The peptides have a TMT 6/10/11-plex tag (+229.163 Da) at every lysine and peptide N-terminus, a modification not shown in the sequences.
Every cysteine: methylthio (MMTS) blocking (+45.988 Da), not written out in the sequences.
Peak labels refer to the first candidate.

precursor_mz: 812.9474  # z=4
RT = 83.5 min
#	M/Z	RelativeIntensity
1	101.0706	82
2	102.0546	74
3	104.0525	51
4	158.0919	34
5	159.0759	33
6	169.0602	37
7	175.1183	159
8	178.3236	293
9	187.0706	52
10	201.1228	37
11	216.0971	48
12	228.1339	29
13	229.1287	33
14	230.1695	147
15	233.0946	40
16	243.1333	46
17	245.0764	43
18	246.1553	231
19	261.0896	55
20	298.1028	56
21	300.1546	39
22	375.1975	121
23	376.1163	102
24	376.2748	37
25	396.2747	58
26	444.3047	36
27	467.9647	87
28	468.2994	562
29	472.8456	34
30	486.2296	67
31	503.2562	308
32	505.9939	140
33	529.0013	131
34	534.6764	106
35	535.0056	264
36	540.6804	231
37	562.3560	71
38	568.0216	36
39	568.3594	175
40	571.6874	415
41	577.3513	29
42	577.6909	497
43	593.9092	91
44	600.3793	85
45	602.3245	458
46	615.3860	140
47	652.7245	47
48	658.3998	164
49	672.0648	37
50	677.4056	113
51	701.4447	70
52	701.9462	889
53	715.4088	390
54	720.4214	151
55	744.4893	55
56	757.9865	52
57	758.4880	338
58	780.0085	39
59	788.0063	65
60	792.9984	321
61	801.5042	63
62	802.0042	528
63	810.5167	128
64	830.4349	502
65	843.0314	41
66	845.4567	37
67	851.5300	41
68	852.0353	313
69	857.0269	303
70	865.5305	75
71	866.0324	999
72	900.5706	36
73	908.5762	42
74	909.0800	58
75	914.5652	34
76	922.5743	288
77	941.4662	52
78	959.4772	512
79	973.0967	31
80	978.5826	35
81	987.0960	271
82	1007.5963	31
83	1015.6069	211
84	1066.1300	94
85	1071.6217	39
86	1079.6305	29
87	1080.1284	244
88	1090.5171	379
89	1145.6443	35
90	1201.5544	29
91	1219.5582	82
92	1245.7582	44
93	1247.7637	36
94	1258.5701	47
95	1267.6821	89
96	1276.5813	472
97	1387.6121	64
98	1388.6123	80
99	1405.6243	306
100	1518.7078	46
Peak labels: 175.12 is y1, 246.16 is y2, 375.20 is y3, 503.26 is y4, 602.32 is y5, 715.41 is y6, 830.43 is y7, 959.48 is y8, 1090.52 is y9, 1219.56 is y10, 1276.58 is y11, 1405.62 is y12, 1518.71 is y13, 472.85 is b2^2, 593.91 is b4^2, 396.27 is b4^3, 701.95 is b6^2, 468.30 is b6^3, 758.49 is b7^2, 505.99 is b7^3, 802.00 is b8^2, 535.01 is b8^3, 866.03 is b9^2, 577.69 is b9^3, 922.57 is b10^2, 615.39 is b10^3, 987.10 is b11^2, 658.40 is b11^3, 1015.61 is b12^2, 677.41 is b12^3, 1080.13 is b13^2, 720.42 is b13^3, 1145.64 is b14^2, 1267.68 is b16^2, 845.46 is b16^3, 158.09 is y1-NH3, 229.13 is y2-NH3, 486.23 is y4-NH3, 941.47 is y8-H2O, 1201.55 is y10-H2O, 1258.57 is y11-H2O, 1387.61 is y12-H2O, 793.00 is b8-H2O^2, 857.03 is b9-H2O^2, 978.58 is b11-NH3^2, 1071.62 is b13-NH3^2, 159.08 is int Q(deam)G-CO, 187.07 is int Q(deam)G, 201.12 is int IS, 216.10 is int SQ, 228.13 is int VQ, 233.09 is int EM-CO, 243.13 is int LE, 245.08 is int ED, 261.09 is int EM, 300.15 is int IQ(deam)G, 376.12 is int MED, 101.07 is imm Q, 102.05 is imm E, 104.05 is imm M, 230.17 is whole tag, 1388.61 is y12-H2O+i
Matches:
- KKLETDISQIQ(deam)GEMEDIVQEAR [0.99]
Modified residues: deamidation on Q11 | Elemental formula: C131[13C]12H241N32[15N]3O47S | Calculated mass: 3247.7578 Da | Precursor mass error: +0.8 ppm | Cleavages seen: 18 of 21 | Neutral mass: 3247.760 Da | Residues whose order the peaks leave open: K1-K2, L3-E4, T5-D6

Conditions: Material from Mus musculus was analysed. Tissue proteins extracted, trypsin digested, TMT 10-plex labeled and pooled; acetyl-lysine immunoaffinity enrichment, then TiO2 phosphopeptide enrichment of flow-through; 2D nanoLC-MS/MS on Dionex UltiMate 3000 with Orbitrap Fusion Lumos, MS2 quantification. Sample details: strain: C57BL/6J; material: quadriceps muscle; extract: TiO2 phosphopeptide enrichment (acetyl-lysine flow-through); sex: female; mixed groups: young, aged, aged + Corylin, pooled reference. Digestion was done with trypsin. Instrument used: Orbitrap Fusion Lumos.